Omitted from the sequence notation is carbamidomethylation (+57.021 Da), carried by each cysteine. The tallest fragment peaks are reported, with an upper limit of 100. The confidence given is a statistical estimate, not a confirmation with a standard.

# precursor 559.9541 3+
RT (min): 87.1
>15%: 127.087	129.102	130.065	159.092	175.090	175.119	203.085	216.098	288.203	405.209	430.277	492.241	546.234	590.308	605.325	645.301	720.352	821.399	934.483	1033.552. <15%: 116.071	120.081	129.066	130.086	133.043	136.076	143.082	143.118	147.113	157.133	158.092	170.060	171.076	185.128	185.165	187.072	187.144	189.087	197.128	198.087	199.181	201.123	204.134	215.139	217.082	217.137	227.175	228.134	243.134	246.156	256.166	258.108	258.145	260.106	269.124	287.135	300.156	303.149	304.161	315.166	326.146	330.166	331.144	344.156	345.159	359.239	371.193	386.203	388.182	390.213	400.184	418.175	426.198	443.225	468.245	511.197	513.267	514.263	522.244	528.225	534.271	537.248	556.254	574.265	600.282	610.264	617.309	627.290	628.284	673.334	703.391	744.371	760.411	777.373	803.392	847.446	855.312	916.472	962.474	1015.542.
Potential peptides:
#1 AMGASQVVITDLSTER (confidence 99%)
Calculated monoisotopic mass: 1676.8403 Da | Precursor error: +0.1 ppm | Explained intensity: 57% | Cleavages seen: 14 of 15 | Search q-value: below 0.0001 | Protein: Sorbitol dehydrogenase (sord, A0A8P4KBR3) | Location: 194-209
What each peak is:
mz,ion
821.399,y7+
605.325,y5+
934.483,y8+
492.241,y4+
720.352,y6+
175.119,y1+
175.090,a2+
645.301,b7+
1033.552,y9+
216.098,int. SQ
546.234,b6+
203.085,b2+
405.209,y3+
744.371,b8+
260.106,b3+
315.166,int. SQV
627.290,b7-H2O+
129.066,int. GA
217.082,int. TD
201.123,int. LS
187.144,int. IT-CO
331.144,b4+
198.087,int. SQ-H2O
803.392,y7-H2O+
916.472,y8-H2O+
158.092,y1-NH3+
287.135,y2-NH3+
215.139,int. IT
228.134,int. QV
528.225,b6-H2O+
330.166,int. ITD
197.128,int. IT-H2O
617.309,a7+
171.076,int. ST-H2O
303.149,a4+
344.156,int. GASQ
1015.542,y9-H2O+
386.203,int. ASQV
189.087,int. ST
418.175,b5+
304.161,y2+
388.182,y3-NH3+

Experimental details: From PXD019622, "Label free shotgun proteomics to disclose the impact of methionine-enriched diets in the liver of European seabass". The sample was prepared from Dicentrarchus labrax. Experimental condition: material: liver; time: 85 days of feeding. The proteins were cleaved with trypsin. The spectra were recorded on Q Exactive.